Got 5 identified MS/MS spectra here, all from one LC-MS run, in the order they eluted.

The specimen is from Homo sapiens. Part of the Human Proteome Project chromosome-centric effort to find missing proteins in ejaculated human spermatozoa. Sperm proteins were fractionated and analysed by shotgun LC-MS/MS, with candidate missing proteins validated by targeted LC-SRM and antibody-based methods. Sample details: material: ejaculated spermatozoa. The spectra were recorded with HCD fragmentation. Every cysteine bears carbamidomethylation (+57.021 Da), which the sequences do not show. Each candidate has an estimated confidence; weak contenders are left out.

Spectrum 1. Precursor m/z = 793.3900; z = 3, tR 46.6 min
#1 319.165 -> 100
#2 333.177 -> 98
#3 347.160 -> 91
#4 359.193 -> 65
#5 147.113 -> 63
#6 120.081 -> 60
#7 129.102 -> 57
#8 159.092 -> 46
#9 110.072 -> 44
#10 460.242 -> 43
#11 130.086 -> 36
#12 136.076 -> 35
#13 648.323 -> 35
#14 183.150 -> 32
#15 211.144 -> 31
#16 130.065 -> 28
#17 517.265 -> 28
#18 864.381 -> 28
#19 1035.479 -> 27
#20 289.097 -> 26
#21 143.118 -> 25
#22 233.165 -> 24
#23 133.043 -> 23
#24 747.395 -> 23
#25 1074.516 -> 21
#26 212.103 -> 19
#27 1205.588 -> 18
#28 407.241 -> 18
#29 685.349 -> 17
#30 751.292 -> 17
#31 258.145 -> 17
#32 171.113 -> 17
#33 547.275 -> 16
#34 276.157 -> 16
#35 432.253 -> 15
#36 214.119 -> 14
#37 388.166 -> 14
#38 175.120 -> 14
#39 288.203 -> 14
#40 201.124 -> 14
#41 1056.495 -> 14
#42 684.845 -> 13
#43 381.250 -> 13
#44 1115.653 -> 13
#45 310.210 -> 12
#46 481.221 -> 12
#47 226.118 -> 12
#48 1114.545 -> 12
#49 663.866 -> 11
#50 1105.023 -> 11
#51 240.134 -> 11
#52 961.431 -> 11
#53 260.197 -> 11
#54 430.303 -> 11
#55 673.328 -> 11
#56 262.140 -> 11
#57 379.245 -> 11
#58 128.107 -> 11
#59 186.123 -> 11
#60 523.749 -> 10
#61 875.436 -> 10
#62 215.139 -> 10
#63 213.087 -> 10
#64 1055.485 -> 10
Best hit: ISSSSCELPLVAVCQVTSTPDK
Estimated confidence: 99%
Error: -1.0 ppm; Share of listed intensity explained: 35%; Backbone bonds with an ion: 15 of 21
Identified fragments:
#1 319.165 -> 100 none
#2 333.177 -> 98 none
#3 347.160 -> 91 none
#4 359.193 -> 65 y3
#5 147.113 -> 63 y1
#6 120.081 -> 60 none
#7 129.102 -> 57 y1-H2O
#8 159.092 -> 46 none
#9 110.072 -> 44 none
#10 460.242 -> 43 y4
#11 130.086 -> 36 y1-NH3
#12 136.076 -> 35 none
#13 648.323 -> 35 y6
#14 183.150 -> 32 none
#15 211.144 -> 31 none
#16 130.065 -> 28 none
#17 517.265 -> 28 none
#18 864.381 -> 28 b8
#19 1035.479 -> 27 y9
#20 289.097 -> 26 none
#21 143.118 -> 25 none
#22 233.165 -> 24 none
#23 133.043 -> 23 imm(C(cam))
#24 747.395 -> 23 y7
#25 1074.516 -> 21 b10
#26 212.103 -> 19 none
#27 1205.588 -> 18 y11
#28 407.241 -> 18 none
#29 685.349 -> 17 none
#30 751.292 -> 17 b7
#31 258.145 -> 17 none
#32 171.113 -> 17 none
#33 547.275 -> 16 y5
#34 276.157 -> 16 none
#35 432.253 -> 15 none
#36 214.119 -> 14 none
#37 388.166 -> 14 internal-VCQ
#38 175.120 -> 14 none
#39 288.203 -> 14 none
#40 201.124 -> 14 b2
#41 1056.495 -> 14 b10-H2O
#42 684.845 -> 13 none
#43 381.250 -> 13 internal-PLVA
#44 1115.653 -> 13 none
#45 310.210 -> 12 none
#46 481.221 -> 12 none
#47 226.118 -> 12 none
#48 1114.545 -> 12 none
#49 663.866 -> 11 none
#50 1105.023 -> 11 none
#51 240.134 -> 11 none
#52 961.431 -> 11 b9
#53 260.197 -> 11 none
#54 430.303 -> 11 none
#55 673.328 -> 11 none
#56 262.140 -> 11 y2
#57 379.245 -> 11 none
#58 128.107 -> 11 none
#59 186.123 -> 11 none
#60 523.749 -> 10 none
#61 875.436 -> 10 y8
#62 215.139 -> 10 none
#63 213.087 -> 10 none
#64 1055.485 -> 10 none

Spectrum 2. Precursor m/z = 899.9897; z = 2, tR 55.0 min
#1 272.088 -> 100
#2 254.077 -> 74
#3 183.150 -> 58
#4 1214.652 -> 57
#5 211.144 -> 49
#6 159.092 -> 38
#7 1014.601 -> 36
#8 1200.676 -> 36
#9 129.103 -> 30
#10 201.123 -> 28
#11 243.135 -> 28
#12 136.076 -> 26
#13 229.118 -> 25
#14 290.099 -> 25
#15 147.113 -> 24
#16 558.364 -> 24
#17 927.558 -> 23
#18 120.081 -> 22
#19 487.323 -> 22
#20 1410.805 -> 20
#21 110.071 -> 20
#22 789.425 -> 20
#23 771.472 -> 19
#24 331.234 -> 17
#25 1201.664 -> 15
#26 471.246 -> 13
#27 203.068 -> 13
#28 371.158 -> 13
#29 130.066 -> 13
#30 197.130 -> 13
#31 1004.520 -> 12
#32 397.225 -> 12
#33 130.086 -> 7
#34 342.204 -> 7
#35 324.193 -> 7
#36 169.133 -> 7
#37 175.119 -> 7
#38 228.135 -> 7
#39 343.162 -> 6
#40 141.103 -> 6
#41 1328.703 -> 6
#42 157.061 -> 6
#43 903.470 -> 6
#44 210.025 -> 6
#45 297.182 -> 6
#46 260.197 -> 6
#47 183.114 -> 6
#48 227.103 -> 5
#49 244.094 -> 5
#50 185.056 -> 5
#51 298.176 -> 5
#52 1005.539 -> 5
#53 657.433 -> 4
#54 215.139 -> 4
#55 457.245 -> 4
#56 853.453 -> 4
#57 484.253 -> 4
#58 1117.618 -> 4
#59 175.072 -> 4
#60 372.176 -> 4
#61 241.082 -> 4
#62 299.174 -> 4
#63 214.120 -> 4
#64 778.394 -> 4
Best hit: DSSVPLWSGVNVAGVALK
Estimated confidence: 99%
Error: +1.3 ppm; Share of listed intensity explained: 45%; Backbone bonds with an ion: 13 of 17
Identified fragments:
#1 272.088 -> 100 b3-H2O
#2 254.077 -> 74 none
#3 183.150 -> 58 none
#4 1214.652 -> 57 none
#5 211.144 -> 49 none
#6 159.092 -> 38 imm(W)
#7 1014.601 -> 36 y11
#8 1200.676 -> 36 y12
#9 129.103 -> 30 y1-H2O
#10 201.123 -> 28 none
#11 243.135 -> 28 none
#12 136.076 -> 26 none
#13 229.118 -> 25 none
#14 290.099 -> 25 b3
#15 147.113 -> 24 y1
#16 558.364 -> 24 y6
#17 927.558 -> 23 y10
#18 120.081 -> 22 none
#19 487.323 -> 22 y5
#20 1410.805 -> 20 y14
#21 110.071 -> 20 none
#22 789.425 -> 20 none
#23 771.472 -> 19 y8
#24 331.234 -> 17 y3
#25 1201.664 -> 15 none
#26 471.246 -> 13 none
#27 203.068 -> 13 b2
#28 371.158 -> 13 b4-H2O
#29 130.066 -> 13 none
#30 197.130 -> 13 none
#31 1004.520 -> 12 none
#32 397.225 -> 12 internal-PLW
#33 130.086 -> 7 y1-NH3
#34 342.204 -> 7 none
#35 324.193 -> 7 none
#36 169.133 -> 7 none
#37 175.119 -> 7 none
#38 228.135 -> 7 internal-VAG
#39 343.162 -> 6 none
#40 141.103 -> 6 none
#41 1328.703 -> 6 none
#42 157.061 -> 6 none
#43 903.470 -> 6 none
#44 210.025 -> 6 none
#45 297.182 -> 6 none
#46 260.197 -> 6 y2
#47 183.114 -> 6 none
#48 227.103 -> 5 none
#49 244.094 -> 5 none
#50 185.056 -> 5 b2-H2O
#51 298.176 -> 5 none
#52 1005.539 -> 5 none
#53 657.433 -> 4 y7
#54 215.139 -> 4 none
#55 457.245 -> 4 none
#56 853.453 -> 4 none
#57 484.253 -> 4 internal-PLWS
#58 1117.618 -> 4 none
#59 175.072 -> 4 a2
#60 372.176 -> 4 none
#61 241.082 -> 4 none
#62 299.174 -> 4 internal-AGVA
#63 214.120 -> 4 none
#64 778.394 -> 4 none

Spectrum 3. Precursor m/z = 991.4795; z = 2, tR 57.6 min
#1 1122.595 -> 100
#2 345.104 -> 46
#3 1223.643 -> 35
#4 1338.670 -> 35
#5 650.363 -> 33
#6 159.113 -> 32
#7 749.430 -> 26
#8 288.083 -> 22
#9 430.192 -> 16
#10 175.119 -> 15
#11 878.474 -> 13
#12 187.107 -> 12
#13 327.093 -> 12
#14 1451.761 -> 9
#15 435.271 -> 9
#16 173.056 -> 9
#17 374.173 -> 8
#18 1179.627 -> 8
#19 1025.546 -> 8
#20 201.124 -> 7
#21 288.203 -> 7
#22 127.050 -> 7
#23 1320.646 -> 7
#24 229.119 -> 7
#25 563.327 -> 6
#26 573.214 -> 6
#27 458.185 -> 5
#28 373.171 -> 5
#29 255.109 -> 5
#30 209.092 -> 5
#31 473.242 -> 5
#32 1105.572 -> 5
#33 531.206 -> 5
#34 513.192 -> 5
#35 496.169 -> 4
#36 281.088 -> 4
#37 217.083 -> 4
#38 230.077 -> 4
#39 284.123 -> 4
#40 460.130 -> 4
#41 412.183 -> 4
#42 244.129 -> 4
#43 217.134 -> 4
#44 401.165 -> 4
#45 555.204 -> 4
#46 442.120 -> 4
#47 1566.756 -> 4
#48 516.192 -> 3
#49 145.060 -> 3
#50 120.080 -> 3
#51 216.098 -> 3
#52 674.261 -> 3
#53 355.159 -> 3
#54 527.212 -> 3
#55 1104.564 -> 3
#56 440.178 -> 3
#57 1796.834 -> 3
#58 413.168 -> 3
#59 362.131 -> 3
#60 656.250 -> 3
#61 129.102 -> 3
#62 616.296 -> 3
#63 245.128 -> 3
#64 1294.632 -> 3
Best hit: SVGN[+0.9840]GDIDTPFEVSQFLR
Estimated confidence: 99%
Error: +0.8 ppm; Share of listed intensity explained: 77%; Backbone bonds with an ion: 14 of 17
Identified fragments:
#1 1122.595 -> 100 y9
#2 345.104 -> 46 internal-GN[+0.9840]GD
#3 1223.643 -> 35 y10
#4 1338.670 -> 35 y11
#5 650.363 -> 33 y5
#6 159.113 -> 32 a2
#7 749.430 -> 26 y6
#8 288.083 -> 22 internal-N[+0.9840]GD
#9 430.192 -> 16 none
#10 175.119 -> 15 y1
#11 878.474 -> 13 y7
#12 187.107 -> 12 b2
#13 327.093 -> 12 none
#14 1451.761 -> 9 y12
#15 435.271 -> 9 y3
#16 173.056 -> 9 internal-GN[+0.9840]
#17 374.173 -> 8 internal-PFE
#18 1179.627 -> 8 none
#19 1025.546 -> 8 y8
#20 201.124 -> 7 internal-DI-CO
#21 288.203 -> 7 y2
#22 127.050 -> 7 none
#23 1320.646 -> 7 none
#24 229.119 -> 7 internal-DI
#25 563.327 -> 6 y4
#26 573.214 -> 6 none
#27 458.185 -> 5 none
#28 373.171 -> 5 none
#29 255.109 -> 5 none
#30 209.092 -> 5 none
#31 473.242 -> 5 internal-PFEV
#32 1105.572 -> 5 y9-NH3
#33 531.206 -> 5 b6
#34 513.192 -> 5 b6-H2O
#35 496.169 -> 4 none
#36 281.088 -> 4 none
#37 217.083 -> 4 internal-DT
#38 230.077 -> 4 internal-GN[+0.9840]G
#39 284.123 -> 4 none
#40 460.130 -> 4 none
#41 412.183 -> 4 none
#42 244.129 -> 4 b3
#43 217.134 -> 4 internal-PF-CO
#44 401.165 -> 4 internal-N[+0.9840]GDI
#45 555.204 -> 4 none
#46 442.120 -> 4 none
#47 1566.756 -> 4 none
#48 516.192 -> 3 none
#49 145.060 -> 3 internal-GN[+0.9840]-CO
#50 120.080 -> 3 imm(F)
#51 216.098 -> 3 internal-SQ
#52 674.261 -> 3 none
#53 355.159 -> 3 none
#54 527.212 -> 3 none
#55 1104.564 -> 3 none
#56 440.178 -> 3 none
#57 1796.834 -> 3 none
#58 413.168 -> 3 none
#59 362.131 -> 3 none
#60 656.250 -> 3 none
#61 129.102 -> 3 none
#62 616.296 -> 3 none
#63 245.128 -> 3 internal-PF
#64 1294.632 -> 3 none

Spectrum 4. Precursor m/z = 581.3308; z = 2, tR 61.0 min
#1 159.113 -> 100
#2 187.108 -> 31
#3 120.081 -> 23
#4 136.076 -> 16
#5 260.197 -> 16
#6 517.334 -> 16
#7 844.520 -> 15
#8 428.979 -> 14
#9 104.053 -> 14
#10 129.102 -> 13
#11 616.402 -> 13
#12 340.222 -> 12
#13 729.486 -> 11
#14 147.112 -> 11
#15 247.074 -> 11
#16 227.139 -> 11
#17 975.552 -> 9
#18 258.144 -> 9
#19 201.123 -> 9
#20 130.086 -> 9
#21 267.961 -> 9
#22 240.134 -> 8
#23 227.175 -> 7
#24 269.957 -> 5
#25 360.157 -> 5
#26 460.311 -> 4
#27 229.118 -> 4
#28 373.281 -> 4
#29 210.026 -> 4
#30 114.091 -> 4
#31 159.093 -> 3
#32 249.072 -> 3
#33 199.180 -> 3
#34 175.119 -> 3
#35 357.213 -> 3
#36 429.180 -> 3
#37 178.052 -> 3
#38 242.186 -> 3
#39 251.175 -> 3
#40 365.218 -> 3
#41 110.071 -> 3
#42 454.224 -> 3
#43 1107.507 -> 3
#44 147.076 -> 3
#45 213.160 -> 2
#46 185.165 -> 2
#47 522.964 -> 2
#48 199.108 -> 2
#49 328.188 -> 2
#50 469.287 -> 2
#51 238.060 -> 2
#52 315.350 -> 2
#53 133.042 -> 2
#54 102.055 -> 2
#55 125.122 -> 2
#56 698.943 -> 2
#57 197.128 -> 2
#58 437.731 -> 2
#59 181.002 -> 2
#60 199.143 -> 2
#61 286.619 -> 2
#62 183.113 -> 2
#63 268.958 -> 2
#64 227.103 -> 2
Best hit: SVMDLVGSILK
Estimated confidence: 99%
Error: -0.4 ppm; Share of listed intensity explained: 67%; Backbone bonds with an ion: 9 of 10
Identified fragments:
#1 159.113 -> 100 a2
#2 187.108 -> 31 b2
#3 120.081 -> 23 none
#4 136.076 -> 16 none
#5 260.197 -> 16 y2
#6 517.334 -> 16 y5
#7 844.520 -> 15 y8
#8 428.979 -> 14 none
#9 104.053 -> 14 imm(M)
#10 129.102 -> 13 y1-H2O
#11 616.402 -> 13 y6
#12 340.222 -> 12 none
#13 729.486 -> 11 y7
#14 147.112 -> 11 y1
#15 247.074 -> 11 internal-MD
#16 227.139 -> 11 none
#17 975.552 -> 9 y9
#18 258.144 -> 9 internal-GSI
#19 201.123 -> 9 internal-SI
#20 130.086 -> 9 y1-NH3
#21 267.961 -> 9 none
#22 240.134 -> 8 internal-GSI-H2O
#23 227.175 -> 7 internal-IL
#24 269.957 -> 5 none
#25 360.157 -> 5 internal-MDL
#26 460.311 -> 4 y4
#27 229.118 -> 4 internal-DL
#28 373.281 -> 4 y3
#29 210.026 -> 4 none
#30 114.091 -> 4 none
#31 159.093 -> 3 none
#32 249.072 -> 3 none
#33 199.180 -> 3 internal-IL-CO
#34 175.119 -> 3 none
#35 357.213 -> 3 internal-LVGS
#36 429.180 -> 3 none
#37 178.052 -> 3 none
#38 242.186 -> 3 y2-H2O
#39 251.175 -> 3 none
#40 365.218 -> 3 none
#41 110.071 -> 3 none
#42 454.224 -> 3 none
#43 1107.507 -> 3 none
#44 147.076 -> 3 none
#45 213.160 -> 2 internal-LV
#46 185.165 -> 2 internal-LV-CO
#47 522.964 -> 2 none
#48 199.108 -> 2 none
#49 328.188 -> 2 internal-DLV
#50 469.287 -> 2 none
#51 238.060 -> 2 none
#52 315.350 -> 2 none
#53 133.042 -> 2 none
#54 102.055 -> 2 none
#55 125.122 -> 2 none
#56 698.943 -> 2 none
#57 197.128 -> 2 none
#58 437.731 -> 2 none
#59 181.002 -> 2 none
#60 199.143 -> 2 none
#61 286.619 -> 2 none
#62 183.113 -> 2 internal-SI-H2O
#63 268.958 -> 2 none
#64 227.103 -> 2 none

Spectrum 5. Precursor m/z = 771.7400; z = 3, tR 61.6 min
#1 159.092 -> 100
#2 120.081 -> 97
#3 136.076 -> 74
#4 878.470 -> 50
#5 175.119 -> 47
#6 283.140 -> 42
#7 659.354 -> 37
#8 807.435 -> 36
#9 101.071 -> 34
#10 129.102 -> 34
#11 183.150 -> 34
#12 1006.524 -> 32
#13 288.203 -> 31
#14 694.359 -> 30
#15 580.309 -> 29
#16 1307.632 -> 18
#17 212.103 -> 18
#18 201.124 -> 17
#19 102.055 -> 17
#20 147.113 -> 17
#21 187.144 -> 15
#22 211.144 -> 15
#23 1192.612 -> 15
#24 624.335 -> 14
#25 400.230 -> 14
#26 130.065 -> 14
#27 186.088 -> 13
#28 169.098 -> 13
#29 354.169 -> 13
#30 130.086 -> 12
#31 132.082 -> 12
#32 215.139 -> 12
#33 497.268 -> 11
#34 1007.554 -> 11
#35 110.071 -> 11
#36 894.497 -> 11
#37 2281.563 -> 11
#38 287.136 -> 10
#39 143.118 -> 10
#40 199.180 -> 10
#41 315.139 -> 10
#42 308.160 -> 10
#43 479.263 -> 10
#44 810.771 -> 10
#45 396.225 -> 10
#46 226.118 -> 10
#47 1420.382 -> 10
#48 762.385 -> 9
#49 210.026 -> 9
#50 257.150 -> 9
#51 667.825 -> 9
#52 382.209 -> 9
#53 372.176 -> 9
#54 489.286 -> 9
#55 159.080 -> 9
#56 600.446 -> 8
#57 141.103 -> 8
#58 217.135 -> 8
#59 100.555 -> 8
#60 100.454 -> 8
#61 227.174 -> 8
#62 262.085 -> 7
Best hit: QGTPLPANILDWQALNYEIR via the M+1 peak
Estimated confidence: 90%
Share of listed intensity explained: 58%; Backbone bonds with an ion: 12 of 19
Identified fragments:
#1 159.092 -> 100 imm(W)
#2 120.081 -> 97 none
#3 136.076 -> 74 imm(Y)
#4 878.470 -> 50 y7
#5 175.119 -> 47 y1
#6 283.140 -> 42 internal-PAN
#7 659.354 -> 37 none
#8 807.435 -> 36 y6
#9 101.071 -> 34 a1
#10 129.102 -> 34 none
#11 183.150 -> 34 internal-PL-CO
#12 1006.524 -> 32 y8
#13 288.203 -> 31 y2
#14 694.359 -> 30 y5
#15 580.309 -> 29 y4
#16 1307.632 -> 18 y10
#17 212.103 -> 18 none
#18 201.124 -> 17 none
#19 102.055 -> 17 imm(E)
#20 147.113 -> 17 none
#21 187.144 -> 15 none
#22 211.144 -> 15 internal-PL
#23 1192.612 -> 15 y9
#24 624.335 -> 14 internal-PANILD
#25 400.230 -> 14 none
#26 130.065 -> 14 none
#27 186.088 -> 13 b2
#28 169.098 -> 13 internal-PA
#29 354.169 -> 13 none
#30 130.086 -> 12 none
#31 132.082 -> 12 none
#32 215.139 -> 12 none
#33 497.268 -> 11 b5
#34 1007.554 -> 11 none
#35 110.071 -> 11 none
#36 894.497 -> 11 none
#37 2281.563 -> 11 none
#38 287.136 -> 10 b3
#39 143.118 -> 10 none
#40 199.180 -> 10 internal-IL-CO
#41 315.139 -> 10 none
#42 308.160 -> 10 none
#43 479.263 -> 10 b5-H2O
#44 810.771 -> 10 none
#45 396.225 -> 10 internal-LPAN
#46 226.118 -> 10 none
#47 1420.382 -> 10 none
#48 762.385 -> 9 b8-NH3
#49 210.026 -> 9 none
#50 257.150 -> 9 none
#51 667.825 -> 9 none
#52 382.209 -> 9 none
#53 372.176 -> 9 none
#54 489.286 -> 9 none
#55 159.080 -> 9 none
#56 600.446 -> 8 none
#57 141.103 -> 8 internal-PA-CO
#58 217.135 -> 8 none
#59 100.555 -> 8 none
#60 100.454 -> 8 none
#61 227.174 -> 8 internal-IL
#62 262.085 -> 7 none